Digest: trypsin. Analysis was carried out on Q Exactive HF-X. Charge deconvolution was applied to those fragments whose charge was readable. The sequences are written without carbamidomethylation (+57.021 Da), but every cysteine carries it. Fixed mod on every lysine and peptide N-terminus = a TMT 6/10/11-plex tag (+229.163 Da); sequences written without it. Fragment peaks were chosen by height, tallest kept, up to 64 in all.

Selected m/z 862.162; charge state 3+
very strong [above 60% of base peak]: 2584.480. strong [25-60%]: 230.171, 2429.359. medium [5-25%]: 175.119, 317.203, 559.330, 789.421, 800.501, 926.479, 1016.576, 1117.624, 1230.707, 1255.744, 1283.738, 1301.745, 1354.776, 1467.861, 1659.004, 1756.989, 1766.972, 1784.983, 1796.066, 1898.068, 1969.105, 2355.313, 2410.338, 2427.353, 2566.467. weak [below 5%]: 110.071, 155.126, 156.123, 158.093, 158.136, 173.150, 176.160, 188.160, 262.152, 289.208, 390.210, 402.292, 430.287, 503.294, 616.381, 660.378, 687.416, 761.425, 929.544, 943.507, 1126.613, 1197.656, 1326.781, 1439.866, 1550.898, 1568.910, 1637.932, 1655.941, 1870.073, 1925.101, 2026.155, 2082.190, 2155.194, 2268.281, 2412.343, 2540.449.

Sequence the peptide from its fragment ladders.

Precursor at m/z 862.162 and 3+, hence neutral mass 2583.464 Da.

Start at 19.018 (water plus a proton) and follow the y series from the C-terminus:
y1 175.119: +156.101 = R
y2 262.152: +87.033 = S
y3 390.210: +128.058 = Q
y4 503.294: +113.084 = L/I
y5 616.381: +113.087 = L/I
y6 687.416: +71.035 = A
y7 800.501: +113.085 = L/I
y8 929.544: +129.043 = E
y9 1016.576: +87.032 = S
y10 1117.624: +101.048 = T
y11 1230.707: +113.083 = L/I
y12 1301.745: +71.038 = A
y13 1659.004: +357.259 = K(+229.16)
y14 1796.066: +137.062 = H
y15 1925.101: +129.035 = E
y16 2026.155: +101.054 = T
y17 2155.194: +129.039 = E
y18 2268.281: +113.087 = L/I
Whole peptide (MH+) minus the last y ion: 316.19 = S with the terminal +229.16

b ladder (N-terminus first), start = proton (1.007):
b1 317.203: +316.196 = S with the terminal +229.16
b2 430.287: +113.084 = L/I
b3 559.330: +129.043 = E
b4 660.378: +101.048 = T
b5 789.421: +129.043 = E
b6 926.479: +137.058 = H
b7 1283.738: +357.259 = K(+229.16)
b8 1354.776: +71.038 = A
b9 1467.861: +113.085 = L/I
b10 1568.910: +101.049 = T
b11 1655.941: +87.031 = S
b12 1784.983: +129.042 = E
b13 1898.068: +113.085 = L/I
b14 1969.105: +71.037 = A
b15 2082.190: +113.085 = L/I

The matched peptide is SLETEHKALTSEIALLQSR, calculated mass 2583.464 Da. The steps do not tell L from I, so the letters chosen there are not shown by the ladders.

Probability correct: 99%
Labelled peaks: y_1 = 175.119, y_2 = 262.152, y_3 = 390.210, y_4 = 503.294, y_5 = 616.381, y_6 = 687.416, y_7 = 800.501, y_8 = 929.544, y_9 = 1016.576, y_10 = 1117.624, y_11 = 1230.707, y_12 = 1301.745, y_13 = 1659.004, y_14 = 1796.066, y_15 = 1925.101, y_16 = 2026.155, y_17 = 2155.194, y_18 = 2268.281, b_1 = 317.203, b_2 = 430.287, b_3 = 559.330, b_4 = 660.378, b_5 = 789.421, b_6 = 926.479, b_7 = 1283.738, b_8 = 1354.776, b_9 = 1467.861, b_10 = 1568.910, b_11 = 1655.941, b_12 = 1784.983, b_13 = 1898.068, b_14 = 1969.105, b_15 = 2082.190, y_1-NH3 = 158.093, b_10-H2O = 1550.898, b_11-H2O = 1637.932, b_12-H2O = 1766.972, a_1 = 289.208, a_2 = 402.292, a_5 = 761.425, a_7 = 1255.744, a_8 = 1326.781, a_9 = 1439.866, a_12 = 1756.989, a_13 = 1870.073, prec = 2584.480, imm H = 110.071, intact tag = 230.171